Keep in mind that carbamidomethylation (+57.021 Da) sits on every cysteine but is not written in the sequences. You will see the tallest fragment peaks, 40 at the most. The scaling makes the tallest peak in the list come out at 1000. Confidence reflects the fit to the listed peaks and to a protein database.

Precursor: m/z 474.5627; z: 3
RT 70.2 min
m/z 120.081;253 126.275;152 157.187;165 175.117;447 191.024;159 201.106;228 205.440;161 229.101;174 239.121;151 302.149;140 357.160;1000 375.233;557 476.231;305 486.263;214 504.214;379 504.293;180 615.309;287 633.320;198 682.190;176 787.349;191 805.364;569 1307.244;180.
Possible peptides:
1) PMQFLGDEETVR	high
Modified residues: none
Calculated mass: 1420.6657 Da
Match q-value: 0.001
Order not shown by the fragments: P1-M2, F4-L5, G6-D7, T10-V11
Marked peaks:
m/z 120.081;253[immonium F] 126.275;152[unassigned] 157.187;165[unassigned] 175.117;447[y1+] 191.024;159[unassigned] 201.106;228[a2+] 205.440;161[unassigned] 229.101;174[b2+] 239.121;151[unassigned] 302.149;140[unassigned] 357.160;1000[b3+] 375.233;557[y3+] 476.231;305[unassigned] 486.263;214[y4-H2O+] 504.214;379[unassigned] 504.293;180[unassigned] 615.309;287[y5-H2O+] 633.320;198[y5+] 682.190;176[unassigned] 787.349;191[y7-H2O+] 805.364;569[y7+] 1307.244;180[unassigned].

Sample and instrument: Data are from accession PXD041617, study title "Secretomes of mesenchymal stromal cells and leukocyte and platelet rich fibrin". Taxon: Homo sapiens. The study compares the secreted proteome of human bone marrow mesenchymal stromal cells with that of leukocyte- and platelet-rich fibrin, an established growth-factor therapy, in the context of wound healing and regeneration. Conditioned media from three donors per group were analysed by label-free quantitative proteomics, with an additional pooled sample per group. The sample: material: L-PRF conditioned medium; extract: conditioned medium, 3 kDa ultrafiltration. Enzymatic digestion was performed using trypsin. Fragment spectra were generated by HCD and measured on LTQ Orbitrap Elite.